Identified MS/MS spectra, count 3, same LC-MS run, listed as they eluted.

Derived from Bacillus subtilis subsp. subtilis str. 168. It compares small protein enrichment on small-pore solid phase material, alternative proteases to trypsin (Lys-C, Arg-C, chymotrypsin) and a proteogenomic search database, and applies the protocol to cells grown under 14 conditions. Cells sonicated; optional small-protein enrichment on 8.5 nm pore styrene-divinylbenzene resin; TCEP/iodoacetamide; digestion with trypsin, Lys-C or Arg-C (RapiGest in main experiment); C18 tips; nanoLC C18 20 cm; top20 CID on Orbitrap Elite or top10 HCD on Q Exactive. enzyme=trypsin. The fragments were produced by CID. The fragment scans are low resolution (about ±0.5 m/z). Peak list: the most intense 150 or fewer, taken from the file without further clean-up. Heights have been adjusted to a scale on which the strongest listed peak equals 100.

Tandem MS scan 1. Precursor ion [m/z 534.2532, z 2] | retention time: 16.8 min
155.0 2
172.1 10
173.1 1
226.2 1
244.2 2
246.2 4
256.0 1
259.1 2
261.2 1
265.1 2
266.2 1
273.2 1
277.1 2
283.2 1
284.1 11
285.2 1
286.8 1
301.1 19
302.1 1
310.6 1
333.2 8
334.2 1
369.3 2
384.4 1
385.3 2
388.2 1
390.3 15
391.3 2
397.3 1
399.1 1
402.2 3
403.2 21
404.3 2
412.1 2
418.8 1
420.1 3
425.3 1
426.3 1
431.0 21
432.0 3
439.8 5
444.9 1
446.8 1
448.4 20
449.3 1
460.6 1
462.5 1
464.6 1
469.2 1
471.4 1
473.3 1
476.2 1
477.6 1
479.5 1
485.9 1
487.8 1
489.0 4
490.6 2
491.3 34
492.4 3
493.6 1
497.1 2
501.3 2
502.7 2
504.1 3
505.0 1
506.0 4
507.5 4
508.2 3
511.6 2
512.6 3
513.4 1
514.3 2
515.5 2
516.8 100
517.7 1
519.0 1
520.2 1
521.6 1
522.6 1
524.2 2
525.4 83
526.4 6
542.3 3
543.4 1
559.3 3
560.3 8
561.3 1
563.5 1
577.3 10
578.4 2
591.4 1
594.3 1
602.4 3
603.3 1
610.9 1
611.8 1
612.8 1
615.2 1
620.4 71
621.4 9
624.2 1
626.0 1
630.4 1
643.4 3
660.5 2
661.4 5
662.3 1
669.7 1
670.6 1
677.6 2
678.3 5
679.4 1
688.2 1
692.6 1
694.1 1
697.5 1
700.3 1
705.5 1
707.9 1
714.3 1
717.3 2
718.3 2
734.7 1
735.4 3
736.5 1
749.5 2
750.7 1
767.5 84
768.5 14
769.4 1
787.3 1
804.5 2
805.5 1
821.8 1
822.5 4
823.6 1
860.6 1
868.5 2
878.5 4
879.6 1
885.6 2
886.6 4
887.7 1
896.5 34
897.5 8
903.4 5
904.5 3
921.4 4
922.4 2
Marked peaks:
246.2: y_2+ +VK
333.2: y_3+ +S
390.3: y_4+ +G
491.3: y_5+ +T
620.4: y_6+ +E
767.5: y_7+ +F
896.5: y_8+ +E
172.1: b_2+ +GN
301.1: b_3+ +E
448.4: b_4+ +F
577.3: b_5+ +E
678.3: b_6+ +T
735.4: b_7+ +G
822.5: b_8+ +S
921.4: b_9+ +V
602.4: y_6-H2O+
749.5: y_7-H2O+
878.5: y_8-H2O+
155.0: b_2-NH3+
284.1: b_3-NH3+
431.0: b_4-NH3+
559.3: b_5-H2O+
560.3: b_5-NH3+
661.4: b_6-NH3+
717.3: b_7-H2O+
718.3: b_7-NH3+
903.4: b_9-H2O+
525.4: parent-H2O++
391.3: y_4+ M+1
432.0: b_4-NH3+ M+1
449.3: b_4+ M+1
492.4: y_5+ M+1
561.3: b_5-NH3+ M+1
578.4: b_5+ M+1
603.3: y_6-H2O+ M+1
621.4: y_6+ M+1
662.3: b_6-NH3+ M+1
679.4: b_6+ M+1
736.5: b_7+ M+1
750.7: y_7-H2O+ M+1
768.5: y_7+ M+1
823.6: b_8+ M+1
879.6: y_8-H2O+ M+1
897.5: y_8+ M+1
922.4: b_9+ M+1
Match: GNEFETGSVK (0.99)
Chemical formula: C45H70N12O18
Protein match: Large ribosomal subunit protein bL31 (rpmE, Q03223)
Measured neutral mass: 1066.492 Da
Cleavage: one end was not made by the enzyme

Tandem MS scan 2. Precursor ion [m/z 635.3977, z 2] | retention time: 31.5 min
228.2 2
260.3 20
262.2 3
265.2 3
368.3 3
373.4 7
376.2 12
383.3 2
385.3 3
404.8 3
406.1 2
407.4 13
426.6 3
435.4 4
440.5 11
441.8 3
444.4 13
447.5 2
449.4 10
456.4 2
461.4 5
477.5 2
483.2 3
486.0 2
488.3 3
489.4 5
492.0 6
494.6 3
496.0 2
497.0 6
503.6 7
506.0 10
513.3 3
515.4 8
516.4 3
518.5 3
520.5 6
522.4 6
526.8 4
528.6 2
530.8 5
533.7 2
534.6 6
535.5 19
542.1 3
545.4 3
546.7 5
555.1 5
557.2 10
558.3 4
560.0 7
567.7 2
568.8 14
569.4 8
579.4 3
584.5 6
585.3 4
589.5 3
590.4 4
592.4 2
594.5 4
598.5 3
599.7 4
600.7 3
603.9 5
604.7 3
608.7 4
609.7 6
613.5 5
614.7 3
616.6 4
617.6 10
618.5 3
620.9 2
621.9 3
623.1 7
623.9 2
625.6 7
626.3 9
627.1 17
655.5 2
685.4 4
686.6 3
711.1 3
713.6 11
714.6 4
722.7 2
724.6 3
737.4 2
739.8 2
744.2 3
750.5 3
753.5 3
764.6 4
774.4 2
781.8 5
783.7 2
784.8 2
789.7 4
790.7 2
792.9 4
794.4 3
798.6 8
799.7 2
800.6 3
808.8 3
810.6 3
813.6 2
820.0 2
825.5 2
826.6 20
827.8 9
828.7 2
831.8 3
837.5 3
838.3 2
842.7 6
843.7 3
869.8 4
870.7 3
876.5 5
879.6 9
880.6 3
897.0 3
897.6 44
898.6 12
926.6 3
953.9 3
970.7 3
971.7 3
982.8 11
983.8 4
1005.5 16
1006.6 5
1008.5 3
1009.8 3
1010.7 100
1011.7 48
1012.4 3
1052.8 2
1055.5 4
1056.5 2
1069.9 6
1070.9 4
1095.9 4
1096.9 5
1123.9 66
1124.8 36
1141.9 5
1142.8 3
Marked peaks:
260.3: y_2+ +IK
373.4: y_3+ +L
444.4: y_4+ +A
686.6: y_6+ +EL
842.7: y_7+ +R
970.7: y_8+ +Q
535.5: y_9++ +V
584.5: b_5+
713.6: b_6+ +E
826.6: b_7+ +L
897.6: b_8+ +A
449.4: b_8++
1010.7: b_9+ +L
506.0: b_9++
1123.9: b_10+ +I
879.6: b_8-H2O+
982.8: a_9+
626.3: parent-H2O++
714.6: b_6+ M+1
827.8: b_7+ M+1
843.7: y_7+ M+1
898.6: b_8+ M+1
1011.7: b_9+ M+1
1124.8: b_10+ M+1
Match: SIVQRELALIK (0.99)
Chemical formula: C57H104N16O16
Protein match: Acetolactate synthase small subunit (ilvH, P37252)
Measured neutral mass: 1268.781 Da
Cleavage: one end was not made by the enzyme

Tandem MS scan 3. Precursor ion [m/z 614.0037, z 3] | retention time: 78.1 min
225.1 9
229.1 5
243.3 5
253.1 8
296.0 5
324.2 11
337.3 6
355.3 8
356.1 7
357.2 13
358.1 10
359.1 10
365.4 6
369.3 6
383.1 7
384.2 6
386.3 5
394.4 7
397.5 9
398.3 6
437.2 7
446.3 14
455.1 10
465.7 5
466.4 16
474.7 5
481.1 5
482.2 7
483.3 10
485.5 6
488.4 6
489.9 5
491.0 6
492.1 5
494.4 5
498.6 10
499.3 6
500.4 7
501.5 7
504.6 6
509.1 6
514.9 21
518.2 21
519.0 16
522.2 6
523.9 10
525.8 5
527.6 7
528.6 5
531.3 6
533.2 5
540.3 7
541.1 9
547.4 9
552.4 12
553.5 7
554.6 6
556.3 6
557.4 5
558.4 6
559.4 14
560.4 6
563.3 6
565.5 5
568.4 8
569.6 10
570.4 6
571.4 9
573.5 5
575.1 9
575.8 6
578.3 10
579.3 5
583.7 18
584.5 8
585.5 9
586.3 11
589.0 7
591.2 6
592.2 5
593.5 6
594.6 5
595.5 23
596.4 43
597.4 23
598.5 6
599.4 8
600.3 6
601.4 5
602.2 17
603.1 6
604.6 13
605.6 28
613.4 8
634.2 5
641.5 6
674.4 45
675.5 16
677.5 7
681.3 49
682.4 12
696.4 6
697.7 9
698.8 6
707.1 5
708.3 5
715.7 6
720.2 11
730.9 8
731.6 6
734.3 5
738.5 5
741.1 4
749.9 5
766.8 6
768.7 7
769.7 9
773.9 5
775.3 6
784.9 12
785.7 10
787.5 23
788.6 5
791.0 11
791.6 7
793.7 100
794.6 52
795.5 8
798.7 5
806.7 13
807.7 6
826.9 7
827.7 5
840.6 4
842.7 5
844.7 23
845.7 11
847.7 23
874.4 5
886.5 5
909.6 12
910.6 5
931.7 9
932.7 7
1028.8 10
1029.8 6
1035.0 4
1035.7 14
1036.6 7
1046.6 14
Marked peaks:
446.3: y_4+
559.4: y_5+ +I
674.4: y_6+ +D
787.5: y_7+ +L
844.7: y_8+ +G
931.7: y_9+ +S
466.4: y_9++
1046.6: y_10+ +D
523.9: y_10++
324.2: b_3+ +(+26)-IAI
552.4: b_5+ +LD
681.3: b_6+ +E
909.6: b_8+ +ID
791.0: b_15++
847.7: b_16++ +L
560.4: y_5+ M+1
675.5: y_6+ M+1
682.4: b_6+ M+1
788.6: y_7+ M+1
845.7: y_8+ M+1
910.6: b_8+ M+1
Match: (+26)-IAILDEIDSGLDIDALK (0.85)
Protein match: Vegetative protein 296 (sufC, P80866)
Measured neutral mass: 1838.989 Da